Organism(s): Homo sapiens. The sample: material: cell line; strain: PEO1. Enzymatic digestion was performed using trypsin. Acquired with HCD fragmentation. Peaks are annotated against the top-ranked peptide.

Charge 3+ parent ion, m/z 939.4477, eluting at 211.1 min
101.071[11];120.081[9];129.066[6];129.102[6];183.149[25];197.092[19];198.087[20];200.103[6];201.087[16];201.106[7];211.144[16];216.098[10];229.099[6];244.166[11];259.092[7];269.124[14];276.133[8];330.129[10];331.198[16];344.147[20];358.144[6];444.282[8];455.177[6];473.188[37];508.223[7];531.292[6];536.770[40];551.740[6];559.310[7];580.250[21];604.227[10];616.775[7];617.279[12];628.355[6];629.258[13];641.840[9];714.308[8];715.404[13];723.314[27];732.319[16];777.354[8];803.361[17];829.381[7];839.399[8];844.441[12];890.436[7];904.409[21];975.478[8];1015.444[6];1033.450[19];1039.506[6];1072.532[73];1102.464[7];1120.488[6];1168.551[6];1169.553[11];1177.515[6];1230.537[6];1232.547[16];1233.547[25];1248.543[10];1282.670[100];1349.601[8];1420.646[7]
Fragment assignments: y(2) = 244.166, y(3) = 331.198, y(4) = 444.282, y(5) = 559.310, y(7) = 715.404, y(8) = 844.441, y(9) = 975.478, y(10) = 1072.532, y(10)++ = 536.770, y(12) = 1282.670, y(12)++ = 641.840, b(3) = 344.147, b(4) = 473.188, b(5) = 604.227, b(6) = 732.319, b(7) = 803.361, b(8) = 904.409, b(9) = 1033.450, b(10) = 1120.488, b(11) = 1177.515, b(12) = 1248.543, y(1)-H2O = 129.102, b(2)-H2O = 197.092, b(4)-H2O = 455.177, b(6)-H2O = 714.308, b(9)-H2O = 1015.444, b(9)-H2O++ = 508.223, b(10)-H2O = 1102.464, b(10)-H2O++ = 551.740, b(11)-H2O++ = 580.250, b(12)-H2O = 1230.537, b(14)-H2O++ = 723.314, GA internal = 129.066, PL-CO internal = 183.149, QS-H2O internal = 198.087, AQ internal = 200.103, AE internal = 201.087, PM-CO internal = 201.106, PL internal = 211.144, QS internal = 216.098, PM internal = 229.099, EE internal = 259.092, AEE internal = 330.129, PME internal = 358.144, PMEGVD internal = 629.258, imm(Q) = 101.071
Call: (+42.01)-TAEEMKATESGAQSAPLPMEGVDISPK - secure, 99%
Formula: C118H194N30O45S2
Precursor error: -1.5 ppm
Backbone bonds with an ion: 19 of 26
Taxon: Homo sapiens
Neutral mass: 2815.321 Da